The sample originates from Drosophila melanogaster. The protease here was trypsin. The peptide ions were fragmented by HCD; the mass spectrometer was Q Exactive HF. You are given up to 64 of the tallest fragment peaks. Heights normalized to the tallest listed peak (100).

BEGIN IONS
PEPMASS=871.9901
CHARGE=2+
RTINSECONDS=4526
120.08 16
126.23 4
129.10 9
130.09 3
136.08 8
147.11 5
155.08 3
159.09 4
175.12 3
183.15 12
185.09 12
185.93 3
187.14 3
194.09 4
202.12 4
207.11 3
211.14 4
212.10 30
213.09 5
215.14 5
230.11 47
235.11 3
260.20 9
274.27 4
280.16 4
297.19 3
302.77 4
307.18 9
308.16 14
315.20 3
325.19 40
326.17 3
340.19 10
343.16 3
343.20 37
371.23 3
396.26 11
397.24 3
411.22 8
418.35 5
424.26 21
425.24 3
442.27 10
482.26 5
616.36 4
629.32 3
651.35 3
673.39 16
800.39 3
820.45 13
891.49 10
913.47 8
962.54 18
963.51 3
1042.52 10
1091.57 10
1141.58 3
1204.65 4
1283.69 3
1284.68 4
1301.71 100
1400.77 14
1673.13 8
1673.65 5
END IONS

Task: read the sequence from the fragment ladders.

The uncharged mass of the precursor at m/z 871.9901 (2+) is 1741.966 Da.

Take water plus a proton (19.018) as the start and read the y series from the C-terminus:
y1 147.11: +128.09 = K
y2 260.20: +113.09 = L/I
y ion 616.36: +356.16 = an open gap
y ion 673.39: +57.03 = G
y ion 820.45: +147.06 = F
y ion 891.49: +71.04 = A
y ion 962.54: +71.05 = A
y ion 1091.57: +129.03 = E
y ion 1204.65: +113.08 = L/I
y ion 1301.71: +97.06 = P
y ion 1400.77: +99.06 = V
From the last y ion to the whole peptide (MH+): 342.20 = an open gap

b-ion series, N-terminus onward, starting at 1.007 (a proton):
b2 230.11: +229.10 = a gap (could be Q + T, in either order)
b3 343.20: +113.09 = L/I
b4 442.27: +99.07 = V

So far the sequence reads <gap 229.10>LVPLEAAFG<gap 356.16>LK, with masses in place of the unread parts. L stands for leucine or isoleucine, which have the same mass.

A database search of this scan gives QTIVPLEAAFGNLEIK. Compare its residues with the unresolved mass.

QT accounts for the 229.10 gap (calc. 229.106).
NLE accounts for the 356.16 gap (calc. 356.170).
The whole peptide comes to 1741.961 Da, against 1741.966 measured.

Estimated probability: 99%
Marked peaks:
m/z 1301.71: y12
m/z 230.11: b2
m/z 325.19: b3-H2O
m/z 343.20: b3
m/z 212.10: b2-H2O
m/z 424.26: b4-H2O
m/z 962.54: y9
m/z 673.39: y6
m/z 120.08: F immonium
m/z 1400.77: y13
m/z 820.45: y7
m/z 183.15: int(PL-CO)
m/z 442.27: b4
m/z 891.49: y8
m/z 340.19: int(PLE)
m/z 1091.57: y10
m/z 129.10: y1-H2O
m/z 260.20: y2
m/z 411.22: int(PLEA)
m/z 215.14: int(TI)
m/z 482.26: int(PLEAA)
m/z 147.11: y1
m/z 213.09: b2-NH3
m/z 202.12: a2
m/z 1284.68: y12-NH3
m/z 211.14: int(PL)
m/z 1204.65: y11
m/z 616.36: y5
m/z 130.09: y1-NH3
m/z 651.35: y12++
m/z 425.24: b4-NH3
m/z 1283.69: y12-H2O
m/z 187.14: int(TI-CO)
m/z 315.20: a3
m/z 326.17: b3-NH3
m/z 371.23: y3-H2O